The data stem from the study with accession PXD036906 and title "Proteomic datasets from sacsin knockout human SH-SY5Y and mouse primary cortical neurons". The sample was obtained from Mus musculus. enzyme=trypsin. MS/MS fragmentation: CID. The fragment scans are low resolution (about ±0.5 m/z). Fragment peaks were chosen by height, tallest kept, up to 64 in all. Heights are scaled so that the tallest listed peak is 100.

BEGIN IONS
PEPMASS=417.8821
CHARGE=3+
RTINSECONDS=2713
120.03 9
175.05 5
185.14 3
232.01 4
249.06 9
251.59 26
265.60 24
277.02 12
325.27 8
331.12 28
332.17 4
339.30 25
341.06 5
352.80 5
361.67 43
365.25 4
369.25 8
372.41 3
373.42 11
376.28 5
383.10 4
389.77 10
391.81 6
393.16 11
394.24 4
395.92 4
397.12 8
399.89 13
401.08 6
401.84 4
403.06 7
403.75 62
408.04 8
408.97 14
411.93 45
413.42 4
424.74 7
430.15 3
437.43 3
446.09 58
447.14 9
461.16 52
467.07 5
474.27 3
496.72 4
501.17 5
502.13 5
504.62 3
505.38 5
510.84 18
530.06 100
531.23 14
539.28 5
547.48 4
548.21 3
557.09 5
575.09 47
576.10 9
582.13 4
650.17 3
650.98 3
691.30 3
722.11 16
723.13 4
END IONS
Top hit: (+229.16)-YHFEDVGR
P(correct): 99%
PTMs: a TMT 6/10/11-plex tag on the N-terminus; Formula: C54[13C]4H83N14[15N]O16; Monoisotopic mass: 1250.6247 Da; Error: -0.2 ppm; Explained intensity: 70%; Bond coverage: 7 of 7; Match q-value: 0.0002; Protein: Ran guanine nucleotide release factor (Rangrf, Q9JIB0); Location: 66-73; Measured neutral mass: 1250.624 Da; Residues whose order the peaks leave open: none
Peak identities:
120.03 immonium F
175.05 y1
232.01 y2
265.60 b2(2+)
331.12 y3
339.30 b3(2+)
361.67 y6(2+)
393.16 b1
394.24 b1 iso1
403.75 b4(2+)
411.93 prec-18(3+)
430.15 y7(2+)
446.09 y4
447.14 y4 iso1
461.16 b5(2+)
510.84 b6(2+)
530.06 b2
531.23 b2 iso1
539.28 b7(2+)
575.09 y5
576.10 y5 iso1
722.11 y6
723.13 y6 iso1